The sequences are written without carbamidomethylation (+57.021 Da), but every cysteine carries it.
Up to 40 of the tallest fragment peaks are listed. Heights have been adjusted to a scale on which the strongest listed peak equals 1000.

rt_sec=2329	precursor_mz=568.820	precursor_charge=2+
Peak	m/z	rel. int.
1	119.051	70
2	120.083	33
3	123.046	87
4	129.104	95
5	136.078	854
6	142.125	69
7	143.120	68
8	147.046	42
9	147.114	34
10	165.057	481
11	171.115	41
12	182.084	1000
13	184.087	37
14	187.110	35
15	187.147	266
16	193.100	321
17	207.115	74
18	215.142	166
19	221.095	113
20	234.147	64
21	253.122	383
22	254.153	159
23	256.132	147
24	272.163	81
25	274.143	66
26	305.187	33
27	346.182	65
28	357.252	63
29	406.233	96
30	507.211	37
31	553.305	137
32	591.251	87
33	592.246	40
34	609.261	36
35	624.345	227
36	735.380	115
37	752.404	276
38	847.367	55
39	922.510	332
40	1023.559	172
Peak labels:
- 147.114: y1 +K
- 234.147: y2 +S
- 305.187: y3 +A
- 406.233: y4 +T
- 553.305: y5 +F
- 624.345: y6 +A
- 752.404: y7 +Q
- 922.510: y9 +GI
- 1023.559: y10 +T
- 215.142: b2 +IT
- 272.163: b3 +G
- 129.104: y1-H2O
- 735.380: y7-NH3
- 254.153: b3-H2O
- 187.147: a2
- 120.083: immonium F
Candidates, best first:
1) ITGIQAFTASK (confidence 0.90)
Modifications: none; Theoretical neutral mass: 1135.6237 Da; Intensity explained: 35%; Bond coverage: 10 of 10; Protein: Glutaryl-CoA dehydrogenase, mitochondrial (GCDH, Q92947); Residues: 428-438; Precursor neutral mass: 1135.625 Da

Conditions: The sample was obtained from Homo sapiens. Tandem mass spectra were obtained by HCD.